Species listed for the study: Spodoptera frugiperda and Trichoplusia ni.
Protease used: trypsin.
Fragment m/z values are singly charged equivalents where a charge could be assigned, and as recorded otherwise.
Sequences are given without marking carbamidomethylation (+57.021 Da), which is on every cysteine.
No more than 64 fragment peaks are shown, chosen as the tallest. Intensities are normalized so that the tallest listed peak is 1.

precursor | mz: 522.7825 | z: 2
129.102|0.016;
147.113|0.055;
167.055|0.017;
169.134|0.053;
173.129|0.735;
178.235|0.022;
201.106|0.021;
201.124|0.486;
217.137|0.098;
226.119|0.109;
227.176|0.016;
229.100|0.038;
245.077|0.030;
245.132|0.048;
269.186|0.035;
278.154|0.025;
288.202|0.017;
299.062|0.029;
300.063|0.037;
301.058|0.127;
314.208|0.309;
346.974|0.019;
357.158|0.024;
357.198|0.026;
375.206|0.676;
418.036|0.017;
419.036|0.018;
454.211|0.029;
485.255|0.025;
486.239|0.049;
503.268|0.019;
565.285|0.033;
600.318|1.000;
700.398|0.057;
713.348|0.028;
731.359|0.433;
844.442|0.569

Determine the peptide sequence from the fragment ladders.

Precursor at m/z 522.7825 and 2+, hence neutral mass 1043.550 Da.

y ladder from the C-terminus, baseline water + proton = 19.018:
y1 147.113: +128.095 = K
y2 278.154: +131.041 = M
y3 375.206: +97.052 = P
y4 503.268: +128.062 = Q
y5 600.318: +97.050 = P
y6 731.359: +131.041 = M
y7 844.442: +113.083 = L/I
Intact peptide (MH+) less the final y ion: 200.12 = a gap, perhaps L/I + S, or T + V

b-ion series, N-terminus onward, starting at 1.007 (a proton):
b2 201.124: +200.117 = a gap, perhaps L/I + S, or T + V
b3 314.208: +113.084 = L/I

Sequence with mass gaps: <200.117>LMPQPMK. L = Leu or Ile.

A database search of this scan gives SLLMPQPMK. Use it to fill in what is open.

SL accounts for the 200.117 gap (calc. 200.116).
The peptide's calculated mass is 1043.551 Da.

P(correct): 99%
Labelled peaks: 129.102: y1-H2O, 147.113: y1, 173.129: a2, 201.106: internal-MP-CO, 201.124: b2, 217.137: internal-LM-CO, 226.119: internal-PQ, 227.176: internal-LL, 229.100: internal-MP, 245.132: internal-LM, 278.154: y2, 314.208: b3, 357.158: internal-MPQ, 357.198: y3-H2O, 375.206: y3, 454.211: internal-MPQP, 485.255: y4-H2O, 486.239: y4-NH3, 503.268: y4, 600.318: y5, 731.359: y6, 844.442: y7